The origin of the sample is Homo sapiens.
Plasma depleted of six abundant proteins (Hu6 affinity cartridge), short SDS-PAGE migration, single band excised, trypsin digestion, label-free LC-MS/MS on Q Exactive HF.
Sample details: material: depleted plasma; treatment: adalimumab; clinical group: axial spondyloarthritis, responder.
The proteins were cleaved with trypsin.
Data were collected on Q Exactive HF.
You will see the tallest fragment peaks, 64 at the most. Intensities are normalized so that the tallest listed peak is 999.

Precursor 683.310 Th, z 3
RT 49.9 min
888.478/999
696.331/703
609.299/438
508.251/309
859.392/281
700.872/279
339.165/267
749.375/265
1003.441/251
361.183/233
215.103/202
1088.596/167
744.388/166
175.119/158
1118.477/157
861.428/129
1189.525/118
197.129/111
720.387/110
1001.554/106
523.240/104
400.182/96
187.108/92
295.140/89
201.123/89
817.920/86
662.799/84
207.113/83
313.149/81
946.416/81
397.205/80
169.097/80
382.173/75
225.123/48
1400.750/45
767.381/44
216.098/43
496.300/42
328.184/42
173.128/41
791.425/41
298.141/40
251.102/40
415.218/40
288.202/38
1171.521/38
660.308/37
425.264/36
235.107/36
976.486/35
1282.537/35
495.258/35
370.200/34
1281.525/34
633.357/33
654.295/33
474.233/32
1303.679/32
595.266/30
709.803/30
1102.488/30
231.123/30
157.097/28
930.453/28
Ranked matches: {"(pyro)-QLNYKHYDGSYSTFGER": 0.99}
Molecular formula: C92H126N24O30
Theoretical neutral mass: 2046.9072 Da
Bond coverage: 13 of 16
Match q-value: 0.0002
Source protein: Alpha-2-macroglobulin (A2M, P01023)
Protein positions: 1015-1031
Residues whose order the peaks leave open: Q1-L2, Y4-K5, G15-E16
Fragment matches: 175.119: y1; 197.129: a2; 207.113: b2-H2O; 225.123: b2; 251.102: SY internal; 339.165: b3; 361.183: y3; 508.251: y4; 523.240: b8 2+; 595.266: b10 2+; 609.299: y5; 696.331: y6; 709.803: y12 2+; 749.375: b6-H2O; 767.381: b6; 859.392: y7; 930.453: b7; 946.416: y8; 1003.441: y9; 1102.488: b9; 1118.477: y10; 1171.521: b10-H2O; 1189.525: b10; 1281.525: y11; 1282.537: y11 iso1